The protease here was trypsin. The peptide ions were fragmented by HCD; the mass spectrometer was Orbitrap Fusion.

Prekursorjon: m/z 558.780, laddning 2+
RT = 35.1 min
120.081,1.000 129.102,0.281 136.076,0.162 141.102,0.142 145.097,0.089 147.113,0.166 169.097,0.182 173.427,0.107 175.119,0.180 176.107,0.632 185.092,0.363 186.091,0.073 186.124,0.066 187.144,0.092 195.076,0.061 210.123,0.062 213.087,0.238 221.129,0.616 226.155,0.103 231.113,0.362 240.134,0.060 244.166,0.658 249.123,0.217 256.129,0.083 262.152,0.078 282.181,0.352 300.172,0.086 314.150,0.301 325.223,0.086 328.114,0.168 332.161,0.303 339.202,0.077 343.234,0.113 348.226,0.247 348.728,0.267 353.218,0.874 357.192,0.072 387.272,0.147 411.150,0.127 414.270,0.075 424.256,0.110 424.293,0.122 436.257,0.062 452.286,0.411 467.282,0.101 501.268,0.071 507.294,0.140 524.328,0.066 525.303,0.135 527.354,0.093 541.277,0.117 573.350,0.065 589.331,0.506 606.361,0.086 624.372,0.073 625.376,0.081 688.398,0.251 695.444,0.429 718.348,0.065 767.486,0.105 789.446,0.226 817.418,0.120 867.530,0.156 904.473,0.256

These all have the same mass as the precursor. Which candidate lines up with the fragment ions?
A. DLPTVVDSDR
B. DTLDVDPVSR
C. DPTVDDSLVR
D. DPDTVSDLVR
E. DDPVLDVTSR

Option D.

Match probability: 99%
Marked peaks: {"175.12": "y1", "387.27": "y3", "589.33": "y5", "688.40": "y6", "789.45": "y7", "904.47": "y8", "501.27": "y9^2", "213.09": "b2", "328.11": "b3", "195.08": "b2-H2O", "411.15": "b4-H2O", "185.09": "a2"}